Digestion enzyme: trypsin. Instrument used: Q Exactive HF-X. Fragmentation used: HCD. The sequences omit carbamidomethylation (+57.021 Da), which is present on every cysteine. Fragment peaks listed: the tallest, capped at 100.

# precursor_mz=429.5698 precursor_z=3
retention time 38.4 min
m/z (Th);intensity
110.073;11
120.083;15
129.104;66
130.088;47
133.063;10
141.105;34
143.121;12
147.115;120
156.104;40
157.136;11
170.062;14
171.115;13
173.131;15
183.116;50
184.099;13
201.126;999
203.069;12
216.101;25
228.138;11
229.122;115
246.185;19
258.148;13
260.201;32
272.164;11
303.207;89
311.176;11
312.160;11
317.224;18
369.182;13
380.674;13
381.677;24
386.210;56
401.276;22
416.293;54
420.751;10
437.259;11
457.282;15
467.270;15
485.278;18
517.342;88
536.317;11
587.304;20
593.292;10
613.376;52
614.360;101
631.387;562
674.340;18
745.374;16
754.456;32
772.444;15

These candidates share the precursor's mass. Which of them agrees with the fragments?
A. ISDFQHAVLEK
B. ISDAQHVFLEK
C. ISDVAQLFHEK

Answer: B

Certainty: confident
Peak identities:
| m/z | ion |
|---|---|
| 201.13 | b2 |
| 147.12 | y1 |
| 129.10 | y1-H2O |
| 183.12 | b2-H2O |
| 130.09 | y1-NH3 |
| 587.30 | y10++ |
| 120.08 | immonium F |
| 173.13 | a2 |
| 772.44 | y6 |
| 258.15 | y2-H2O |
| 369.18 | b4-H2O |
| 203.07 | internal SD |
| 536.32 | y4 |
| 110.07 | immonium H |